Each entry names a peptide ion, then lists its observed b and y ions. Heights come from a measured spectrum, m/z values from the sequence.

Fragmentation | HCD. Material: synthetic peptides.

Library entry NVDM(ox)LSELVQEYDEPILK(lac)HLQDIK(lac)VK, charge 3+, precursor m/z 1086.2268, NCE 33
147.113 | 33 = y1
214.119 | 55 = b2
246.181 | 24 = y2
329.146 | 50 = b3
446.297 | 57 = y3
476.181 | 54 = b4
559.381 | 47 = y4
589.265 | 30 = b5
626.867 | 8 = y9(2+)
674.408 | 23 = y5
676.297 | 13 = b6
788.477 | 31 = y12(2+)
802.467 | 26 = y6
805.340 | 10 = b7
852.998 | 20 = y13(2+)
910.512 | 9 = y14(2+)
915.551 | 46 = y7
918.424 | 16 = b8
992.044 | 22 = y15(2+)
1052.610 | 100 = y8
1056.565 | 21 = y16(2+)
1120.594 | 27 = y17(2+)
1170.128 | 24 = y18(2+)
1226.670 | 18 = y19(2+)
1252.726 | 38 = y9
1291.192 | 16 = y20(2+)
1334.708 | 15 = y21(2+)
1365.810 | 35 = y10
1575.947 | 45 = y12
1704.990 | 17 = y13
1820.016 | 12 = y14

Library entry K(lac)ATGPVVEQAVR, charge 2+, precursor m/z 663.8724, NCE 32
175.119 | 23 = y1
272.160 | 59 = b2
274.187 | 5 = y2
345.224 | 6 = y3
373.208 | 47 = b3
430.230 | 8 = b4
449.261 | 16 = y8(2+)
473.283 | 18 = y4
477.772 | 4 = y9(2+)
527.282 | 1 = b5
528.296 | 5 = y10(2+)
602.326 | 31 = y5
626.351 | 3 = b6
701.394 | 32 = y6
725.419 | 1 = b7
800.462 | 8 = y7
897.515 | 58 = y8
954.537 | 59 = y9
982.520 | 1 = b9
1053.557 | 1 = b10
1055.584 | 100 = y10
1126.621 | 24 = y11
1152.626 | 1 = b11

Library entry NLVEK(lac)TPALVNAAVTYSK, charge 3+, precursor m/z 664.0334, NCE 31
147.113 | 43 = y1
199.108 | 19 = y3(2+)
228.134 | 98 = b2
234.145 | 20 = y2
327.203 | 64 = b3
328.684 | 1 = b5(2+)
379.208 | 42 = b6(2+)
397.208 | 25 = y3
427.224 | 3 = y8(2+)
427.735 | 8 = b7(2+)
456.245 | 29 = b4
463.253 | 2 = b8(2+)
498.256 | 50 = y4
519.795 | 5 = b9(2+)
533.301 | 6 = y10(2+)
597.324 | 68 = y5
617.346 | 5 = y12(2+)
656.361 | 43 = b5
668.361 | 91 = y6
739.398 | 56 = y7
757.409 | 57 = b6
797.446 | 24 = b15(2+)
853.441 | 100 = y8
854.462 | 51 = b7
925.499 | 34 = b8
952.510 | 28 = y9
1038.583 | 12 = b9
1065.594 | 20 = y10
1136.631 | 7 = y11
1137.651 | 1 = b10
1233.684 | 16 = y12

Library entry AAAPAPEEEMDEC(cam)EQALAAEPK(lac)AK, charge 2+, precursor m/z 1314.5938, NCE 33
143.081 | 7 = b2
214.119 | 4 = b3
218.150 | 5 = y2
311.171 | 12 = b4
382.208 | 5 = b5
418.266 | 9 = y3
515.319 | 100 = y4
644.361 | 13 = y5
715.398 | 18 = y6
786.436 | 25 = y7
899.520 | 11 = y8
970.557 | 11 = y9
1098.615 | 5 = y10
1227.658 | 4 = y11

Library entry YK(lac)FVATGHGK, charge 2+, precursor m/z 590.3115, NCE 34
147.113 | 12 = y1
204.134 | 9 = y2
341.193 | 14 = y3
364.187 | 53 = b2
398.215 | 13 = y4
499.262 | 20 = y5
508.780 | 6 = y9(2+)
511.255 | 19 = b3
570.299 | 37 = y6
669.368 | 37 = y7
816.436 | 100 = y8
1016.552 | 10 = y9

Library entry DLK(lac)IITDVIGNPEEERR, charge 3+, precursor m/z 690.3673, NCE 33
175.119 | 20 = y1
229.118 | 14 = b2
331.220 | 6 = y2
408.204 | 3 = y6(2+)
429.234 | 65 = b3
460.263 | 2 = y3
465.225 | 2 = y7(2+)
493.736 | 6 = y8(2+)
542.318 | 7 = b4
550.278 | 5 = y9(2+)
589.305 | 4 = y4
599.812 | 35 = y10(2+)
657.326 | 15 = y11(2+)
707.850 | 39 = y12(2+)
764.392 | 100 = y13(2+)
815.401 | 7 = y6
820.934 | 91 = y14(2+)
920.992 | 28 = y15(2+)
986.465 | 5 = y8
1099.549 | 3 = y9

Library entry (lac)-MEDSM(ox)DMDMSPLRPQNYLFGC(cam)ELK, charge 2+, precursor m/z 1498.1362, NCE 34
147.113 | 54 = y1
260.197 | 100 = y2
389.239 | 28 = y3
606.292 | 35 = y5